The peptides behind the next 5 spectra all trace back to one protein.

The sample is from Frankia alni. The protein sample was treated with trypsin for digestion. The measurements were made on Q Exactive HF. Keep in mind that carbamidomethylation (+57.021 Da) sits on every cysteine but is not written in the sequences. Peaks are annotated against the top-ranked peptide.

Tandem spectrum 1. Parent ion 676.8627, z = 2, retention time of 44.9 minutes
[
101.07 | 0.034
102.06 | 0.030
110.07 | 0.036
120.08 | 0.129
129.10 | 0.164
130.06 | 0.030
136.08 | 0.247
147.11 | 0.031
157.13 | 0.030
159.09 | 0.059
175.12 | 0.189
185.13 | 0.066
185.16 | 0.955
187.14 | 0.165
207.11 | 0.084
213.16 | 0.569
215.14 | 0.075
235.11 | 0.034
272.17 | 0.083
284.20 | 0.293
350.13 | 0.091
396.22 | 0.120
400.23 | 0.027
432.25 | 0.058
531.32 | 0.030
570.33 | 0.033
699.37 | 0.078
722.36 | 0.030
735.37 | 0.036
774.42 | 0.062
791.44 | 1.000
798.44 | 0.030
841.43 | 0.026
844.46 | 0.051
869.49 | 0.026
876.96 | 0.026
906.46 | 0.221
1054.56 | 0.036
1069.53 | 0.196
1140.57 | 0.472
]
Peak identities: 175.12: y(1) +R; 432.25: y(4) +SVA; 531.32: y(5) +V; 791.44: y(7) +PY; 396.22: y(7)^2; 906.46: y(8) +D; 1069.53: y(9) +Y; 1140.57: y(10) +A; 213.16: b(2) +VI; 284.20: b(3) +A; 774.42: y(7)-NH3; 185.16: a(2); 157.13: IA-CO internal; 185.13: IA internal; 207.11: AY-CO internal; 235.11: AY internal; 350.13: AYD internal; 136.08: imm. Y
First choice: VIAYDPYVSVAR
Assignment confidence: secure, 99%
Alternative assignments: nothing close

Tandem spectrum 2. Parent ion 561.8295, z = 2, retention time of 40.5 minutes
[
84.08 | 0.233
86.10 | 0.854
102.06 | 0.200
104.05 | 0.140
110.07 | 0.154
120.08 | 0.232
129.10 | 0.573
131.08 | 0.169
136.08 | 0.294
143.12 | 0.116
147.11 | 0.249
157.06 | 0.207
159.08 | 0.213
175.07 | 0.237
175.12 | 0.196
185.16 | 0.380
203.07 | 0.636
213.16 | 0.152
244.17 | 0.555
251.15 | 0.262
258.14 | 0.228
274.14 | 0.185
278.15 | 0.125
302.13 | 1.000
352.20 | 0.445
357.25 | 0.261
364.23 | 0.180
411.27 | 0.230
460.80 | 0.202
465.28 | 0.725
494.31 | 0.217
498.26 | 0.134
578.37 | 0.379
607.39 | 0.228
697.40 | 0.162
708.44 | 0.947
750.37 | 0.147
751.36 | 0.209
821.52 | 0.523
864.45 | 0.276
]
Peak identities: 147.11: y(1) +K; 244.17: y(2) +P; 357.25: y(3) +L; 494.31: y(4) +H; 607.39: y(5) +I; 708.44: y(6) +T; 821.52: y(7) +I; 411.27: y(7)^2; 460.80: y(8)^2 +V; 203.07: b(2) +SD; 302.13: b(3) +V; 129.10: y(1)-H2O; 498.26: b(5)-H2O; 175.07: a(2); 274.14: a(3); 185.16: VI-CO internal; 213.16: VI internal; 251.15: IH internal; 352.20: TIH internal; 364.23: IHL internal; 465.28: ITIH internal; 84.08: imm. K-NH3; 86.10: imm. L/I; 110.07: imm. H
First choice: SDVITIHLPK
Assignment confidence: secure, 99%
Alternative assignments: nothing close

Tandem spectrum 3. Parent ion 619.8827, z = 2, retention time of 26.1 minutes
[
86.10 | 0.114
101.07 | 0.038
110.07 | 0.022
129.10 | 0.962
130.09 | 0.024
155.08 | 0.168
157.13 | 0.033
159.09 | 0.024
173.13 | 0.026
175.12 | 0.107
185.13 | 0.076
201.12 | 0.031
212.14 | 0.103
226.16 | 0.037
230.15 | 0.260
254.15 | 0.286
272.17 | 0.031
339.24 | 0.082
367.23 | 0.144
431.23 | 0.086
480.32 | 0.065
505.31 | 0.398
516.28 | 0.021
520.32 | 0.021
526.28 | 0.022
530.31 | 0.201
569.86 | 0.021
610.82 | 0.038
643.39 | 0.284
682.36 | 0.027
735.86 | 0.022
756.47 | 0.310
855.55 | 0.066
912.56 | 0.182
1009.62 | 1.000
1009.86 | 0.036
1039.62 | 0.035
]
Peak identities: 175.12: y(1) +R; 431.23: y(4) +NAA; 530.31: y(5) +V; 643.39: y(6) +I; 756.47: y(7) +I; 855.55: y(8) +V; 912.56: y(9) +G; 1009.62: y(10) +P; 505.31: y(10)^2; 230.15: b(2) +TK; 212.14: b(2)-H2O; 155.08: PG internal; 226.16: KP internal; 254.15: PGV internal; 367.23: PGVI internal; 480.32: PGVII internal; 86.10: imm. L/I
First choice: TKPGVIIVNAAR
Assignment confidence: secure, 99%
Alternative assignments: nothing close

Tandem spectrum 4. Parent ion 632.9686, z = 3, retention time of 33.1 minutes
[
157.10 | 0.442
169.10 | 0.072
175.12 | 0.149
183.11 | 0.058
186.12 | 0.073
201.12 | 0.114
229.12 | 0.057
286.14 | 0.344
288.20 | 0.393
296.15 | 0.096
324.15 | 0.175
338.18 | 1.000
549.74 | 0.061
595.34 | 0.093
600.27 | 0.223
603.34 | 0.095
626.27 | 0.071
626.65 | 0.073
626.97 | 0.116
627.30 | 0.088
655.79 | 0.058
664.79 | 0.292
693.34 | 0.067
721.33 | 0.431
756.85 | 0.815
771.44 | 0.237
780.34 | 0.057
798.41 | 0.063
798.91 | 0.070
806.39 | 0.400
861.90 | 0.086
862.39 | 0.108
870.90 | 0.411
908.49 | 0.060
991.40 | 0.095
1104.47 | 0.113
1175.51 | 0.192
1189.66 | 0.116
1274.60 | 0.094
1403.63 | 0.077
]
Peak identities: 175.12: y(1) +R; 338.18: y(2) +Y; 549.74: y(9)^2; 600.27: y(10)^2 +T; 664.79: y(11)^2 +E; 721.33: y(12)^2 +L; 756.85: y(13)^2 +A; 806.39: y(14)^2 +V; 870.90: y(15)^2 +E; 157.10: b(2) +GV; 286.14: b(3) +E; 861.90: b(16)^2; 296.15: y(4)-H2O^2; 655.79: y(11)-H2O^2; 862.39: y(15)-NH3^2; 627.30: prec-NH3^3; 201.12: VE-CO internal; 229.12: VE internal
First choice: GVEVALETSEEGSRDYR
Assignment confidence: secure, 99%
Alternative assignments: nothing close

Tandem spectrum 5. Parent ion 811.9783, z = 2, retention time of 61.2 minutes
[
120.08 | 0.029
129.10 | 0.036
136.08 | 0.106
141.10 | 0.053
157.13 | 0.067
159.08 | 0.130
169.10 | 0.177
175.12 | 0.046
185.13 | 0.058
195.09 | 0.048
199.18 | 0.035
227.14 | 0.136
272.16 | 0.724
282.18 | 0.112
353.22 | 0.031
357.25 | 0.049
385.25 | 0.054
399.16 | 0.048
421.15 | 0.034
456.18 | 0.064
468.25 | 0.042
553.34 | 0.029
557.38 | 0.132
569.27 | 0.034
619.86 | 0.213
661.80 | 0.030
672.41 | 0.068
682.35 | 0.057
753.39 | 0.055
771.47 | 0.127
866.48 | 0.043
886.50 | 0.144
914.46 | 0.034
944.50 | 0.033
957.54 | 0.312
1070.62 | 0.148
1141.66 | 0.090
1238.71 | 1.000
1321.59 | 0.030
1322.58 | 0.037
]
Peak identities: 175.12: y(1) +R; 557.38: y(5); 672.41: y(6) +D; 771.47: y(7) +V; 886.50: y(8) +D; 957.54: y(9) +A; 1070.62: y(10) +I; 1141.66: y(11) +A; 1238.71: y(12) +P; 619.86: y(12)^2; 159.08: b(2) +SA; 272.16: b(3) +L; 385.25: b(4) +L; 553.34: b(6) +PA; 357.25: a(4); 141.10: PA-CO internal; 157.13: AL-CO internal; 169.10: PA internal; 185.13: AL internal; 282.18: LPA internal; 353.22: PAIA internal; 468.25: PAIAD internal
First choice: SALLPAIADVDAVIVR
Assignment confidence: secure, 99%
Alternative assignments: nothing close

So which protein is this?
D-3-phosphoglycerate dehydrogenase (serA, Q0RDI9).

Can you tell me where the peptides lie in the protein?
SALLPAIADVDAVIVR (33-48), VIAYDPYVSVAR (165-176), SDVITIHLPK (194-203), TKPGVIIVNAAR (219-230), GVEVALETSEEGSRDYR (393-409).

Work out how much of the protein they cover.
covered=67; length=530 residues; coverage=13%